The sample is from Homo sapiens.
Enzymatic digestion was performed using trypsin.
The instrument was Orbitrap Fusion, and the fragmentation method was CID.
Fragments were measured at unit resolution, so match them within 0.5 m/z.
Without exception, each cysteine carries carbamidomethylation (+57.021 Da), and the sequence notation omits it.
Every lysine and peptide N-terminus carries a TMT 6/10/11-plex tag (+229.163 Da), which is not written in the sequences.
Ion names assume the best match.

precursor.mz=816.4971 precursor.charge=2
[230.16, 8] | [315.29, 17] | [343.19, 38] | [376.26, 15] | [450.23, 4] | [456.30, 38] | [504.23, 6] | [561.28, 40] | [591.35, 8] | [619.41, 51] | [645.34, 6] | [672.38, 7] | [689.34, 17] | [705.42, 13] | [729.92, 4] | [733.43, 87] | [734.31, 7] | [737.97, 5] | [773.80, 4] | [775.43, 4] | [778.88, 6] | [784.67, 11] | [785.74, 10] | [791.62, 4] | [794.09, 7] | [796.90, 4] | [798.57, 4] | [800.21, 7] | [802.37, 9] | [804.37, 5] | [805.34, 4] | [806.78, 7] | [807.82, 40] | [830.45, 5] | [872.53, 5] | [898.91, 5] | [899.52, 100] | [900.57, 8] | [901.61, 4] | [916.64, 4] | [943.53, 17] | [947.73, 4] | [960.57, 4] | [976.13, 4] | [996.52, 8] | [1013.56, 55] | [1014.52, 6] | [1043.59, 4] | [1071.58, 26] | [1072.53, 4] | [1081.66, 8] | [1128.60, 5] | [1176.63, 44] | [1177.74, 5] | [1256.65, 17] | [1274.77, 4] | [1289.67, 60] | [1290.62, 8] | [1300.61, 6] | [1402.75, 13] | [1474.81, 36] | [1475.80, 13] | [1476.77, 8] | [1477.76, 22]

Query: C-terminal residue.
K = lysine.

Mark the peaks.
899.52 [y6] | 733.43 [b4] | 1289.67 [y9] | 1013.56 [y7] | 619.41 [b3] | 1176.63 [y8] | 561.28 [y3] | 807.82 [p-H2O 2+] | 456.30 [b2] | 343.19 [b1] | 1071.58 [b7] | 1256.65 [b9] | 315.29 [a1] | 943.53 [b6] | 689.34 [y4] | 376.26 [y1] | 705.42 [a4] | 802.37 [y5] | 1290.62 [y9 isotope] | 996.52 [y7-NH3] | 900.57 [y6 isotope] | 591.35 [a3] | 672.38 [y4-NH3] | 734.31 [b4 isotope] | 504.23 [y2] | 1014.52 [y7 isotope] | 645.34 [y9 2+] | 830.45 [b5] | 1128.60 [b8] | 1177.74 [y8 isotope] | 1043.59 [a7] | 1072.53 [b7 isotope] | 450.23 [y6 2+]

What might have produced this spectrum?
ILYNPLQGQK
Assignment confidence: 0.99

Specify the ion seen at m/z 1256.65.
The signal at m/z 1256.65 corresponds to b9, namely the first 9 residues (ILYNPLQGQ), charge 1+.

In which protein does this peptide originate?
CCN family member 1 (CCN1, O00622), residues 219 to 228.

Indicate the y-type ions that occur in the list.
y1, y2, y3, y4, y5, y6, y7, y8 and y9.

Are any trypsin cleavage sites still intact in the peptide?
None present.